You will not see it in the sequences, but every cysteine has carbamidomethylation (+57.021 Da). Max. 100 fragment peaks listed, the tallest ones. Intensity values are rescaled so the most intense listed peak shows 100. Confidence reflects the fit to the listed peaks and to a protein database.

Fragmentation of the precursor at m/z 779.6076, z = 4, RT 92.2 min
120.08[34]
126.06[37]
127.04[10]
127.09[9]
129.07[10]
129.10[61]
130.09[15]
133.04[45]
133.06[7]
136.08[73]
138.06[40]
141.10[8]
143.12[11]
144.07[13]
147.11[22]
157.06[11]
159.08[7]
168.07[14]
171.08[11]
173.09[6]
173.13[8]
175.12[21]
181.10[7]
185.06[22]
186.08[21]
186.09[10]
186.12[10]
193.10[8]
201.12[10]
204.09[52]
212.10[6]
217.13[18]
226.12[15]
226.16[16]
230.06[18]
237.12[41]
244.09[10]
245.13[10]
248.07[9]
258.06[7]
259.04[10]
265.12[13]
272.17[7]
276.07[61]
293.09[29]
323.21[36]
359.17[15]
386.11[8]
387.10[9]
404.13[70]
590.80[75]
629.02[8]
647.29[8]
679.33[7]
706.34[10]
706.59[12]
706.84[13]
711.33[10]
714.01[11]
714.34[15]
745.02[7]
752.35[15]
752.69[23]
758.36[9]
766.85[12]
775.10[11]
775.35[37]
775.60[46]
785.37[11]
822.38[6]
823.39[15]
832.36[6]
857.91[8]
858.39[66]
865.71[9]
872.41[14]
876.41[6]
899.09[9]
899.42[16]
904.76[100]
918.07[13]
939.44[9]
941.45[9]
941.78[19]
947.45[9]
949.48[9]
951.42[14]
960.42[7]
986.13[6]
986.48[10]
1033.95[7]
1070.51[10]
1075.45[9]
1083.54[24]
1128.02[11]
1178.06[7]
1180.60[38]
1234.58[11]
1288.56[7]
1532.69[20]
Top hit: CDQPFNVDCGDRTELQPPKPNSQCPR
Chance of being right: 99%
Modifications: only the fixed ones
Molecular formula: C127H199N41O45S3
Calculated mass: 3114.3706 Da
Precursor error: +9.8 ppm
Bonds covered: 14 of 25
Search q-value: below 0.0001
Protein: Chitin-binding type-2 domain-containing protein (101739926, A0A8R2AIH9)
Protein positions: 65-90
Species: Bombyx mori
Assignments: y_1 (175.12), y_2 (272.17), y_5 (647.29), y_7 (858.39), y_8 (986.48), y_9 (1083.54), y_10 (1180.60), y_10++ (590.80), y_18++ (1070.51), y_18+++ (714.01), y_19++ (1128.02), y_19+++ (752.35), y_20+++ (785.37), y_21++ (1234.58), y_21+++ (823.39), y_22+++ (872.41), y_23+++ (904.76), y_24+++ (947.45), b_2 (276.07), b_3 (404.13), b_2-H2O (258.06), b_3-H2O (386.11), b_3-NH3 (387.10), a_1 (133.04), a_2 (248.07), precursor-H2O++++ (775.10), precursor-NH3++++ (775.35), internal PN (212.10), internal PF-CO (217.13), internal QP (226.12), internal PK (226.16), internal DQ (244.09), internal PF (245.13), internal PPK (323.21), internal PFN (359.17), F immonium (120.08), y_18+++ M+1 (714.34), y_19+++ M+1 (752.69), precursor-NH3++++ M+1 (775.60)

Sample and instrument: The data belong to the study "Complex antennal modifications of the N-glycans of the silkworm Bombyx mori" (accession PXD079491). The sample was sourced from Bombyx mori. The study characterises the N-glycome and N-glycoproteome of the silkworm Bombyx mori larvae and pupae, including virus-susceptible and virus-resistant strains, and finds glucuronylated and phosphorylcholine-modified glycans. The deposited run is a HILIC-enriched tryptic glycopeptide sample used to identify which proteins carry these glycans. The sample: extract: HILIC glycopeptide enrichment, trypsin in-solution digest. Peptides were produced with trypsin as the protease. The spectra come from Q Exactive HF, and fragmentation was by HCD.